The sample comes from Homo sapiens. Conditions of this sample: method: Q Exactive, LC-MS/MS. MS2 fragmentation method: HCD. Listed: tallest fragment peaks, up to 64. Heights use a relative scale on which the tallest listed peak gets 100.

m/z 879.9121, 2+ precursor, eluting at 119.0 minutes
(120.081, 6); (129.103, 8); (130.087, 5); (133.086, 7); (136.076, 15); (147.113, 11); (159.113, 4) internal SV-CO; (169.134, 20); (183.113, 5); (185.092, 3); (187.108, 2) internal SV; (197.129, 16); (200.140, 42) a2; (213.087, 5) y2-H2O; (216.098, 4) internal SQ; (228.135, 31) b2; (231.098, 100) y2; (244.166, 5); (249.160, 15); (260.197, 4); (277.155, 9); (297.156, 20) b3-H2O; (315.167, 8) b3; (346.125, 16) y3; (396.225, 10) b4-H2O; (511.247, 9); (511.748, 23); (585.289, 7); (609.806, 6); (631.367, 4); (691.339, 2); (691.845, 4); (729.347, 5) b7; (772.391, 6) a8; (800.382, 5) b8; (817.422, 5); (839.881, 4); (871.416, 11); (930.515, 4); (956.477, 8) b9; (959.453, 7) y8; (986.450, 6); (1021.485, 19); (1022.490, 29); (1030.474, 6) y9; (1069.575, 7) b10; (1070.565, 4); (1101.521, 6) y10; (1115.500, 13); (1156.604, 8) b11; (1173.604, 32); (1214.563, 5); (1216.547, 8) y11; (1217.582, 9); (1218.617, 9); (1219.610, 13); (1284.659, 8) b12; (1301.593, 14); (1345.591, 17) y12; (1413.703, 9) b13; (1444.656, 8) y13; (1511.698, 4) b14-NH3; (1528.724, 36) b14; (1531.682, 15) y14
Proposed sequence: NLSVEDAARLSQEDPD
How sure: 0.99
Also possible: n/a
Chemical formula: C71H115N21O31; Calculated monoisotopic mass: 1757.8068 Da; Error: +1.6 ppm; Protein: Catalase (CAT, P04040); Residues the ladder does not order: N1-L2, P15-D16